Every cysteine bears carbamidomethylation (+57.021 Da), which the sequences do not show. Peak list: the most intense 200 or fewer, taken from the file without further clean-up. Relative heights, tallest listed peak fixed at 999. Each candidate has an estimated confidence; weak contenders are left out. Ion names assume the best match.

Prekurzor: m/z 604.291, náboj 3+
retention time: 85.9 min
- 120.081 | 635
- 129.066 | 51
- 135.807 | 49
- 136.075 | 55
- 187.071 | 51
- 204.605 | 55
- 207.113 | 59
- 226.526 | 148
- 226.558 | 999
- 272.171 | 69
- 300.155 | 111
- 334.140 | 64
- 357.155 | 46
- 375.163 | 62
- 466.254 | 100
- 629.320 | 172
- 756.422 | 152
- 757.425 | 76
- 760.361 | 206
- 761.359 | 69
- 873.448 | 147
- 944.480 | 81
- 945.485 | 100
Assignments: immonium F 120.081; y6 760.361; y5 629.320; y7 873.448; internal-GEL 300.155; y4 466.254; y8 944.480; y2 272.171; y6 isotope 761.359; internal-FGE 334.140; immonium Y 136.075; b2 187.071
Top hit: EGSFFGELALMYGHPR (90%)
PTMs: none
Backbone bonds with an ion: 7 of 15
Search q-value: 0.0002

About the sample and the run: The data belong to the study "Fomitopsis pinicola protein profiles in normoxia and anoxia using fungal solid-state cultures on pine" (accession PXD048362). The analysed material came from Fomitopsis pinicola. Peptides were produced with trypsin as the protease. Instrument: Orbitrap Exploris 480.